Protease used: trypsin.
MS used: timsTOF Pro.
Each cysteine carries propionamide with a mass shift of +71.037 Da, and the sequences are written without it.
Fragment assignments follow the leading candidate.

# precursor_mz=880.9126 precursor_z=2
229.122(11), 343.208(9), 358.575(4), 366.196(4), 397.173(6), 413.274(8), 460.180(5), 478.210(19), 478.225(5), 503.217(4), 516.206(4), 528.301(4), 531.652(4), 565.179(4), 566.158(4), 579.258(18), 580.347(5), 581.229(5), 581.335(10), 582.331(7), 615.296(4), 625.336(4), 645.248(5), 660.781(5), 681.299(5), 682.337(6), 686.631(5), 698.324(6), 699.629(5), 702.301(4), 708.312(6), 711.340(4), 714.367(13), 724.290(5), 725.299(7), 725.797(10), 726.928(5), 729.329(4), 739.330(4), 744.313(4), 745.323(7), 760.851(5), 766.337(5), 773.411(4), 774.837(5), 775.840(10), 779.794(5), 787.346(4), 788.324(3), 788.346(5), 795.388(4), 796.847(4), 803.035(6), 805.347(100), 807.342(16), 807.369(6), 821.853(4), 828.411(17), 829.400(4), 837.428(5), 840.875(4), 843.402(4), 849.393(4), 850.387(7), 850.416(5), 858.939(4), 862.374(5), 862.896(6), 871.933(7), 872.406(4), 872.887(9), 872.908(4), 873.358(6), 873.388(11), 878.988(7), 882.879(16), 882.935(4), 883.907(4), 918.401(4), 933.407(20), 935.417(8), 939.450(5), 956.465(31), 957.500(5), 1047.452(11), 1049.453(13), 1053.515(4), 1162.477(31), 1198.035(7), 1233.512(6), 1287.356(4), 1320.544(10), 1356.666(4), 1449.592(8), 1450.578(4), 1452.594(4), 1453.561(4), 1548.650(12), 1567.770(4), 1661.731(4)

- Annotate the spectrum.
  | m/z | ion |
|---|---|
| 478.210 | y3 +CER |
| 579.258 | y4 +T |
| 805.347 | y6 +PE |
| 933.407 | y7 +Q |
| 1047.452 | y8 +N |
| 1162.477 | y9 +D |
| 1233.512 | y10 +A |
| 1320.544 | y11 +S |
| 660.781 | y11++ |
| 1449.592 | y12 +E |
| 725.299 | y12++ |
| 1548.650 | y13 +V |
| 774.837 | y13++ |
| 1661.731 | y14 +I |
| 528.301 | b5 |
| 714.367 | b7 +AD |
| 828.411 | b8 +N |
| 956.465 | b9 +Q |
| 1053.515 | b10 +P |
| 787.346 | y6-H2O |
| 788.324 | y6-NH3 |
| 581.335 | b6-H2O |
| 939.450 | b9-NH3 |
| 872.406 | precursor-NH3++ |
| 725.797 | y12++ isotope |
| 872.908 | precursor-NH3++ isotope |

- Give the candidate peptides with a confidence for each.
  1) VIVESADNQPETCER - 0.99

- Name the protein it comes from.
  Ankyrin-2 (ANK2, Q01484), residues 3847 to 3861.

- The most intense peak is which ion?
  m/z 805.347 is due to y6, that is, the last 6 residues (PETCER), charge 1+.

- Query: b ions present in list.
  b5, b7, b8, b9 and b10.